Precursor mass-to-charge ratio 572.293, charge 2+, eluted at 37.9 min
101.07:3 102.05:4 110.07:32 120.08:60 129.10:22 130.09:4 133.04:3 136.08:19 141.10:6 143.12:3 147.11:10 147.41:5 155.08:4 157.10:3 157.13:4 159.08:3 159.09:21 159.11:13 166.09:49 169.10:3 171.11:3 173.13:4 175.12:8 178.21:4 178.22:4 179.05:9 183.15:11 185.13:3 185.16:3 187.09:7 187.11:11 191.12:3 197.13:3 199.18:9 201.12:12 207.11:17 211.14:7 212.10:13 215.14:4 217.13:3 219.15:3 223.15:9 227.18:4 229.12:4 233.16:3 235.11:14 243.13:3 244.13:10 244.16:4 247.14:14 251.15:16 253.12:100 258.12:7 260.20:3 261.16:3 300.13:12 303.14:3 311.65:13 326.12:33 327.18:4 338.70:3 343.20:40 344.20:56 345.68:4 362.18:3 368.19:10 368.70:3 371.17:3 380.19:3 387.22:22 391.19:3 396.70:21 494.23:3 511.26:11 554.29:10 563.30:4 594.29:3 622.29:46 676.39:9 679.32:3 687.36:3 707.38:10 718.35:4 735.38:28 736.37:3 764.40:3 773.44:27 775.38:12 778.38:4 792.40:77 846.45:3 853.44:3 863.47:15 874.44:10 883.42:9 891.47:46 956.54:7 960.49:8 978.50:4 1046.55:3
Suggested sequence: HIENQLGVSF (99%)
Monoisotopic mass: 1142.5720 Da | Backbone bonds with an ion: 8 of 9 | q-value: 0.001
Peak identities: y2 at 253.12; b7 at 792.40; imm(F) at 120.08; y1 at 166.09; b8 at 891.47; b5 at 622.29; imm(H) at 110.07; b6 at 735.38; int(GV-CO) at 129.10; b7²⁺ at 396.70; b2 at 251.15; a8 at 863.47; y2-H2O at 235.11; int(VS-CO) at 159.11; b5²⁺ at 311.65; b7-NH3 at 775.38; int(VS) at 187.11; b6²⁺ at 368.19; a6 at 707.38; b8-NH3 at 874.44; int(GVS) at 244.13; a2 at 223.15; b9-H2O at 960.49; int(IE-CO) at 215.14; b9 at 978.50; imm(E) at 102.05; b6-NH3 at 718.35; b3 at 380.19; int(GV) at 157.10; int(VS-H2O) at 169.10; int(IE) at 243.13; b3-H2O at 362.18; b6+i at 736.37; y7 at 764.40; int(LG) at 171.11; b4 at 494.23; b6²⁺+i at 368.70; b5-NH3²⁺ at 303.14; a5 at 594.29; int(LG-CO) at 143.12; imm(Q) at 101.07; y4-H2O at 391.19

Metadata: Conditions of this sample: run type: standard; material: synthetic tryptic peptide pool. The peptide ions were fragmented by HCD; the mass spectrometer was Orbitrap Fusion ETD. The peptides are synthetic standards.